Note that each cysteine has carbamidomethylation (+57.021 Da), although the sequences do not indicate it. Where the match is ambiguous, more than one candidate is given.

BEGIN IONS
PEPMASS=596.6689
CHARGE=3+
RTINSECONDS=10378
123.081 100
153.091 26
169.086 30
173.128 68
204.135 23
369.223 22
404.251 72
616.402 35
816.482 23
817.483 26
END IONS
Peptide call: SLQTLLQGMAELVSIGK
Est. probability: 0.90
Elemental formula: C78H138N20O25S
Calculated monoisotopic mass: 1786.9863 Da
Intensity explained: 52%
Bond coverage: 4 of 16
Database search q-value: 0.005
Species: Mus musculus
Residues the ladder does not order: S1-M9, A10-E11, L12-V13, S14-I15, G16-K17
Explained peaks: 204.135 = y2; 404.251 = y4; 616.402 = y6; 816.482 = y8; 173.128 = a2

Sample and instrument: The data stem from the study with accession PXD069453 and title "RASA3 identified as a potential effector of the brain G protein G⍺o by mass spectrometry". The sample material stems from Mus musculus. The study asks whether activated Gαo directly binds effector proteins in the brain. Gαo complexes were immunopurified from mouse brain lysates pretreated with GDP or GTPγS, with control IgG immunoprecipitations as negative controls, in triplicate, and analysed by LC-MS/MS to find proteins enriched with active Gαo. The sample: material: whole brain lysate immunoprecipitate; treatment: anti-Gαo IP, GDP; dose: 100 µM nucleotide; extract: gel plug in-gel tryptic digest. Digestion of the proteins employed trypsin. Measured on Q Exactive Plus.